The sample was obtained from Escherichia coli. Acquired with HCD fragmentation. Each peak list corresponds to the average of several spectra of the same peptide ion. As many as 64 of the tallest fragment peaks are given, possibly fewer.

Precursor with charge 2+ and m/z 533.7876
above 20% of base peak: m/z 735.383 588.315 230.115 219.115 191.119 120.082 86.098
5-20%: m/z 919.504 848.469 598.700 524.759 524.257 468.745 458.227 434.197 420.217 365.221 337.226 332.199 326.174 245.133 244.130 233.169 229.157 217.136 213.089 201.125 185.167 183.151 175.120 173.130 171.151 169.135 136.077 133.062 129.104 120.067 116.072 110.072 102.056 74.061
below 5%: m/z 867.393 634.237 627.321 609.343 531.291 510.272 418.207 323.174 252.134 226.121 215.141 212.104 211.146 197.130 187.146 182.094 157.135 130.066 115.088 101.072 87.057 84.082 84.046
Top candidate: FALFGLQDR, 99%
PTMs: none
Monoisotopic mass: 1065.5607 Da
Share of listed intensity explained: 48%
Bond coverage: 7 of 8
Taxon: Escherichia coli
Fragment annotation:
ion	m/z
immonium Q-NH3	84.046
immonium L/I	86.098
immonium Q	101.072
immonium F	120.082
y1	175.120
a2	191.119
b2	219.115
b3	332.199
y3	418.207
y4	531.291
y5	588.315
y6	735.383
y7	848.469
y8	919.504